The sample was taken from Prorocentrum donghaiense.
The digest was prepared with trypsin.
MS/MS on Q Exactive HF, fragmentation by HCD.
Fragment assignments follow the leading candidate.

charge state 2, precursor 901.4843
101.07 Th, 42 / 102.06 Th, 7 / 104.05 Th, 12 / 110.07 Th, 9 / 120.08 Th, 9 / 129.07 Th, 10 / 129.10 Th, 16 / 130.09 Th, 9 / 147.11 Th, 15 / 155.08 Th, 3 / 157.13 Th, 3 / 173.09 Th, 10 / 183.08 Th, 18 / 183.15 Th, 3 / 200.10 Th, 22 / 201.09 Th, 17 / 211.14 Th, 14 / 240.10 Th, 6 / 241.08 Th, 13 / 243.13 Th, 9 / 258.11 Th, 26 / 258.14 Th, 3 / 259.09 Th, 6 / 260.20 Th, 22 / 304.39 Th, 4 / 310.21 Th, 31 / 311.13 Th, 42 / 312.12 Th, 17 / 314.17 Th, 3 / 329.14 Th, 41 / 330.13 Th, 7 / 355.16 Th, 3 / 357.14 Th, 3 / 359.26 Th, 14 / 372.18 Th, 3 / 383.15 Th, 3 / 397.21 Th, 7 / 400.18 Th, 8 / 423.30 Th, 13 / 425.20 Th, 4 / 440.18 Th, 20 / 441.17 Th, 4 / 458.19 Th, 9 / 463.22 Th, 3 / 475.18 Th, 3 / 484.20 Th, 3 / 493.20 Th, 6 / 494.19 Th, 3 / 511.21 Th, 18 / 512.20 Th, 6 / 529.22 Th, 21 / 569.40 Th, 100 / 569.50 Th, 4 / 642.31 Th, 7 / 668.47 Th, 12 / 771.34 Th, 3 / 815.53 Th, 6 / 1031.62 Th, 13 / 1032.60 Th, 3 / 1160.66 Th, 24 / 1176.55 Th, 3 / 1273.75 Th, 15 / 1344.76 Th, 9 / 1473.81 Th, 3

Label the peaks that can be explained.
mz,ion
147.11,y(1) +K
260.20,y(2) +L
359.26,y(3) +V
569.40,y(5) +PL
668.47,y(6) +V
815.53,y(7) +F
1031.62,y(9) +ES
1160.66,y(10) +E
1273.75,y(11) +I
1344.76,y(12) +A
1473.81,y(13) +E
201.09,b(2) +EA
329.14,b(3) +Q
458.19,b(4) +E
529.22,b(5) +A
642.31,b(6) +I
771.34,b(7) +E
129.10,y(1)-H2O
130.09,y(1)-NH3
183.08,b(2)-H2O
311.13,b(3)-H2O
312.12,b(3)-NH3
440.18,b(4)-H2O
511.21,b(5)-H2O
512.20,b(5)-NH3
102.06,a(1)
173.09,a(2)
183.15,internal-PL-CO
200.10,internal-AQ
211.14,internal-PL
240.10,internal-QE-H2O
241.08,internal-EE-H2O
243.13,internal-IE
258.11,internal-QE
259.09,internal-EE
310.21,internal-VPL
314.17,internal-EAI
400.18,internal-AQEA
423.30,internal-PLVL
463.22,internal-ESFV
101.07,immonium Q
120.08,immonium F

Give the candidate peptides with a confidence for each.
EAQEAIEESFVPLVLK
Estimated confidence: high

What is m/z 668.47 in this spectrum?
The ion at m/z 668.47 is y(6), corresponding to the last 6 residues (VPLVLK), charge 1+.